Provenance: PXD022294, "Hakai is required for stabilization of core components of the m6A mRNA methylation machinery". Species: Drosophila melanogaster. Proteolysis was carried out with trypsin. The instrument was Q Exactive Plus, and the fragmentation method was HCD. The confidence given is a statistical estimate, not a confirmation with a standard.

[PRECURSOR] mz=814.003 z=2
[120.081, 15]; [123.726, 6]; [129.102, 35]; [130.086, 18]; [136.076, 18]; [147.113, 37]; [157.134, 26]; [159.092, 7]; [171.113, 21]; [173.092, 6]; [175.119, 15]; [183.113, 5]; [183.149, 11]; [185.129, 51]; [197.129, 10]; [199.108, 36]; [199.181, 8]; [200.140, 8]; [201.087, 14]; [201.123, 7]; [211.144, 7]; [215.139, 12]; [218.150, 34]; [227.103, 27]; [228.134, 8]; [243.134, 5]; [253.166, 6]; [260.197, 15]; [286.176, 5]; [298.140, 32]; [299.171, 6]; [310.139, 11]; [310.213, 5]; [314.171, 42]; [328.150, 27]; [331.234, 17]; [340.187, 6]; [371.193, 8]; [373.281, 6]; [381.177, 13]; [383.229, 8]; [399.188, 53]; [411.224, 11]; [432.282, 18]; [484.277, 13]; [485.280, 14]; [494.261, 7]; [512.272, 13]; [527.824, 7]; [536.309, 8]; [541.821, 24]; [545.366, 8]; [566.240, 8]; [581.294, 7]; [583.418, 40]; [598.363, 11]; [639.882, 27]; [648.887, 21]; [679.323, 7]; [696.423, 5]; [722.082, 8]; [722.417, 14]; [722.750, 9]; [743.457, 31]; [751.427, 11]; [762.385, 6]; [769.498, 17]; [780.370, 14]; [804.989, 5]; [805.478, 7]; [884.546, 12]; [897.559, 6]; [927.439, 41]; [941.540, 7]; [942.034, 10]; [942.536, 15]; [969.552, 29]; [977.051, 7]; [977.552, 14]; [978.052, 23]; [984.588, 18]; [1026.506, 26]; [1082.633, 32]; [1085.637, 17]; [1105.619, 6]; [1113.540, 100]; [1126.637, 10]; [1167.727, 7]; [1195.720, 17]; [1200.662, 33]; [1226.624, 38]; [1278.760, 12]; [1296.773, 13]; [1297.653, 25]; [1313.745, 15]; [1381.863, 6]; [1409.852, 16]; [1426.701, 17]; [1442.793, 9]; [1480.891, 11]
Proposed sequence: LRVNFLPEIITLAK (prob. 0.99)
Modified residues: none; Molecular formula: C77H131N19O19; Residues the ladder does not order: L1-L6, P7-E8
Peak labels: y1 147.113; y1-H2O 129.102; y2 218.150; b9 1082.633; b6 743.457; b8 969.552; b11-H2O²⁺ 639.882; b9²⁺ 541.821; b11²⁺ 648.887; y4 432.282; y1-NH3 130.086; b10 1195.720; y3 331.234; b12 1409.852; imm F 120.081; b8²⁺ 485.280; b11 1296.773; y8 884.546; b11-H2O 1278.760; b13 1480.891; b10²⁺ 598.363; y5 545.366; y2-H2O 200.140; a10 1167.727; y2-NH3 201.123; b2-NH3 253.166; int(LPE) 340.187; a12 1381.863; int(TLA) 286.176; parent-H2O²⁺ 804.989; b12-H2O²⁺ 696.423
Likely interfering peptide: TPEAISVFTLYC(+125.05)R, charge 2, m/z 812.91; its peaks: y1 175.119; b2 199.108; b3 328.150; b4 399.188; b5 512.272; y3 566.240; y4 679.323; y5 780.370; y6 927.439; y7 1026.506; y8 1113.540; y9 1226.624; y10 1297.653; y11 1426.701